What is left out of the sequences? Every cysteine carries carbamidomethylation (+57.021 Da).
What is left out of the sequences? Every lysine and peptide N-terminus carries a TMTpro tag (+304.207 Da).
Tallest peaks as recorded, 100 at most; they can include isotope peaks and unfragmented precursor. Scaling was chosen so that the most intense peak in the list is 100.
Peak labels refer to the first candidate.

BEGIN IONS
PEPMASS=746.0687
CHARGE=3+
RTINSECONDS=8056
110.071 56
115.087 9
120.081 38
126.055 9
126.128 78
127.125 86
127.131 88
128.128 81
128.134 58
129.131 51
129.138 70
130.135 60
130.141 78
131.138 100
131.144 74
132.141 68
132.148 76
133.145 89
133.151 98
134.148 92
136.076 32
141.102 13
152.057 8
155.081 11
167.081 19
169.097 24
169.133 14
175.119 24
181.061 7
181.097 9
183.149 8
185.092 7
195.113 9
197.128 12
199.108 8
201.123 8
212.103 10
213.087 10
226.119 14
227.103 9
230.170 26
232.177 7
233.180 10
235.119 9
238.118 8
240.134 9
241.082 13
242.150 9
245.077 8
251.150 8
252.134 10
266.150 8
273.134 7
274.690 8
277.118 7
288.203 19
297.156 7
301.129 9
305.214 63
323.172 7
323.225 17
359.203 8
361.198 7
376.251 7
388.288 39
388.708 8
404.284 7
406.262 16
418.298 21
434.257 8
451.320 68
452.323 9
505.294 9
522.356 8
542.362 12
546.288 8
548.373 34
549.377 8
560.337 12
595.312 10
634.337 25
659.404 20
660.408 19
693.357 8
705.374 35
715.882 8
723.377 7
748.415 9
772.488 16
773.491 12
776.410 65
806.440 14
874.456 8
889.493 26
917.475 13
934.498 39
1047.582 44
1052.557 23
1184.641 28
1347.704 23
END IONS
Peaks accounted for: y1 +R = 175.119 | y2 +L = 288.203 | y4 +EE = 546.288 | y5 +F = 693.357 | y6 +L = 806.440 | y7 +Q = 934.498 | y8 +L = 1047.582 | y9 +H = 1184.641 | y10 +Y = 1347.704 | b1 +E = 434.257 | b2 +A = 505.294 | b3 +E = 634.337 | b4 +A = 705.374 | b5 +A = 776.410 | b6 +I = 889.493 | b7 +Y = 1052.557 | b8(2+) +H = 595.312 | b10(2+) +LQ = 715.882 | y7-NH3 = 917.475 | a1 = 406.262 | a5 = 748.415 | H immonium = 110.071 | F immonium = 120.081 | Y immonium = 136.076 | intact tag = 305.214 | reporter ion = 126.128 | reporter ion = 127.125 | reporter ion = 127.131 | reporter ion = 128.128 | reporter ion = 128.134 | reporter ion = 129.131 | reporter ion = 129.138 | reporter ion = 130.135 | reporter ion = 130.141 | reporter ion = 131.138 | reporter ion = 131.144 | reporter ion = 132.141 | reporter ion = 132.148 | reporter ion = 133.145 | reporter ion = 133.151 | reporter ion = 134.148
Potential peptides:
* EAEAAIYHLQLFEELR (0.99)
PTMs: only the fixed ones
Calculated mass: 2235.1860 Da
Intensity explained: 72%
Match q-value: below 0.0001
From protein: Pyruvate kinase PKM (PKM, P14618)
Protein's organism: Homo sapiens
Residues the ladder does not order: none

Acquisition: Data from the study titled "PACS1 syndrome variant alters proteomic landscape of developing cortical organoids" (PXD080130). The sample material stems from Homo sapiens. Protein cleavage by trypsin. Which instrument and fragmentation? Orbitrap Fusion Lumos and HCD.